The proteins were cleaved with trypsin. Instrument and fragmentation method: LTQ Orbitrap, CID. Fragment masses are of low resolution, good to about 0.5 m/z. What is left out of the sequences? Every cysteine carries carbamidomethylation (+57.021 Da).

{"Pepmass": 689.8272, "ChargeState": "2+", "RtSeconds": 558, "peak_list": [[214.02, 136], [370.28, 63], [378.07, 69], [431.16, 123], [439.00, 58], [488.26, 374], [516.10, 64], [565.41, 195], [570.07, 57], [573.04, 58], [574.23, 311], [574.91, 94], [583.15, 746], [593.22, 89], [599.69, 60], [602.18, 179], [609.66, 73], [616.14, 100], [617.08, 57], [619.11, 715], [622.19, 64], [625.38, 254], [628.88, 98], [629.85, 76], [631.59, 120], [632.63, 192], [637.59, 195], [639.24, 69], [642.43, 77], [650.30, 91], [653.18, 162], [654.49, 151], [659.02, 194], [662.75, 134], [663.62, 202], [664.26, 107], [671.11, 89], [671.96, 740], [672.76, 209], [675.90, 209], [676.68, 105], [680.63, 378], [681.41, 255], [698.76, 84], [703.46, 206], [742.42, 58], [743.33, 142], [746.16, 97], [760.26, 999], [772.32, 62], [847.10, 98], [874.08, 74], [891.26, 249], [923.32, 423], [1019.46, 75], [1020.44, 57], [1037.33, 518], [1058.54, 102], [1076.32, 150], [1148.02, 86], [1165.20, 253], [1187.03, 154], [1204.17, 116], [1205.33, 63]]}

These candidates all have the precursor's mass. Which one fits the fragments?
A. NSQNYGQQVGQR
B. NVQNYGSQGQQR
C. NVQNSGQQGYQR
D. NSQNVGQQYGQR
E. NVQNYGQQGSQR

The answer is B.

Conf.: secure, 99%
Matched peaks: 214.02 [b2], 431.16 [y3], 439.00 [b4-NH3], 488.26 [y4], 574.23 [y10-H2O 2+], 583.15 [y10 2+], 602.18 [b5-NH3], 616.14 [y5], 619.11 [b5], 632.63 [y11 2+], 680.63 [p-H2O 2+], 746.16 [b7-NH3], 760.26 [y7], 891.26 [b8], 923.32 [y8], 1019.46 [y9-H2O], 1020.44 [y9-H2O isotope], 1037.33 [y9], 1076.32 [b10]